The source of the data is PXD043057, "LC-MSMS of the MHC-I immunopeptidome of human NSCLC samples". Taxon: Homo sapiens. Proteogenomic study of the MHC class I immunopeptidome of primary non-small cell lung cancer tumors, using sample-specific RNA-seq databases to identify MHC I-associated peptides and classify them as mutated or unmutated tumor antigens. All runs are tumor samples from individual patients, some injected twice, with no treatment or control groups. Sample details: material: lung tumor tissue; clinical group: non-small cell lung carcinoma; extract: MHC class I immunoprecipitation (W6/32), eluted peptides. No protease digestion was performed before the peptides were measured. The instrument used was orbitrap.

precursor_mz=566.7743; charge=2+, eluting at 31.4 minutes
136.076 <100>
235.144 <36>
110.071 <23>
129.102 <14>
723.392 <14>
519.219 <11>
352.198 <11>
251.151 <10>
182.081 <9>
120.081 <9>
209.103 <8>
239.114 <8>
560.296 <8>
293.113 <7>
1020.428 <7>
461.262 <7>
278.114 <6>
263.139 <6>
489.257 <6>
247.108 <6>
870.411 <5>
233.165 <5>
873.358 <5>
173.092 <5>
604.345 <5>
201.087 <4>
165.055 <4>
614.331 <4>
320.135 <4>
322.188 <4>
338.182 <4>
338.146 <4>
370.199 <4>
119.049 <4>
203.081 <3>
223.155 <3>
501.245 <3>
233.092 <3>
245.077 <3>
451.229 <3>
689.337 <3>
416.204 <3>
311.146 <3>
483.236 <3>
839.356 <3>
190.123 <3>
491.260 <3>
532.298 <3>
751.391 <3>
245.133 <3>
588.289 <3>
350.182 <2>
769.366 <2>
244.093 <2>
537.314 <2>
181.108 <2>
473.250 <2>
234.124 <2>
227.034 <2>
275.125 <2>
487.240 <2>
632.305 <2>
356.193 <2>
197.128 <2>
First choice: YVTHLHAEY
Estimated confidence: 99%
Modifications: none | Molecular formula: C53H73N13O15 | Calculated mass: 1131.5349 Da | Precursor error: -0.8 ppm | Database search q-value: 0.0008 | Species: Homo sapiens
Assignments: 110.071 imm. H, 136.076 imm. Y, 173.092 int. AE-CO, 181.108 int. HA-CO, 182.081 y1, 201.087 int. AE, 209.103 int. HA, 223.155 int. HL-CO, 235.144 a2, 239.114 int. TH, 251.151 int. HL, 263.139 b2, 293.113 y2-H2O, 320.135 int. HAE-H2O, 322.188 int. LHA, 338.146 int. HAE, 338.182 int. VTH, 352.198 int. THL, 451.229 int. LHAE, 473.250 a4, 483.236 b4-H2O, 489.257 int. THLH, 501.245 b4, 519.219 y4, 614.331 b5, 632.305 y5, 723.392 a6, 751.391 b6, 769.366 y6, 870.411 y7